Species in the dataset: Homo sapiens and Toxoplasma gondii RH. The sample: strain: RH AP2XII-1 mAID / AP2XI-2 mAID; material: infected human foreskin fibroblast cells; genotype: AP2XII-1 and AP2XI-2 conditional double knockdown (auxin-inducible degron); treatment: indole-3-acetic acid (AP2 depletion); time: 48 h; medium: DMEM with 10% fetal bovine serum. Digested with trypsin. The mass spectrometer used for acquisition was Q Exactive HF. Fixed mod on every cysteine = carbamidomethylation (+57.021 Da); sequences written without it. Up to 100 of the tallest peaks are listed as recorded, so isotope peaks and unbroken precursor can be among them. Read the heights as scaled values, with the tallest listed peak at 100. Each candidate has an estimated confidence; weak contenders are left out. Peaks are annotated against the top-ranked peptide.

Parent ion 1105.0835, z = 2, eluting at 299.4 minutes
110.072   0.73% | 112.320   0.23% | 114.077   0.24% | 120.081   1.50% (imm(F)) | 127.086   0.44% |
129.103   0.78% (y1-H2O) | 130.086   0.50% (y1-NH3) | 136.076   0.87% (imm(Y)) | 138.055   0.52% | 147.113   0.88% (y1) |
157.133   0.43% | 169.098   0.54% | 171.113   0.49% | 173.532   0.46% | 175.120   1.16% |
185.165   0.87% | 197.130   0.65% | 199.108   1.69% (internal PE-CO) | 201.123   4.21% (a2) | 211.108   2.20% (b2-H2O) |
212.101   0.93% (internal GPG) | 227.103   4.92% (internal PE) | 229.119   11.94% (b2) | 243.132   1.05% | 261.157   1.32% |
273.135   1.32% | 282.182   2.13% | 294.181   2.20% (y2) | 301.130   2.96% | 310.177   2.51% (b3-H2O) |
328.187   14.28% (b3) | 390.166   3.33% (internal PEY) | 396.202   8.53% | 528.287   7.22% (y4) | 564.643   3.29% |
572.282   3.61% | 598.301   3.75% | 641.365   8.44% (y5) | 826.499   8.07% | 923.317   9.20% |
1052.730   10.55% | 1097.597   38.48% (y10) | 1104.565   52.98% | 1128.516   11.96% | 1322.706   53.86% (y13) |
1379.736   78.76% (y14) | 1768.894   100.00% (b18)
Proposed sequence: EVVLPEYGPGASNAAILSFFK (fairly high)
PTMs: none
Molecular formula: C104H157N23O30
Precursor error: +2.6 ppm
Cleavages seen: 10 of 20
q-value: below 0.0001
From protein: Actin-like family protein ARP6, putative (BN1205_076730, A0A0F7V372)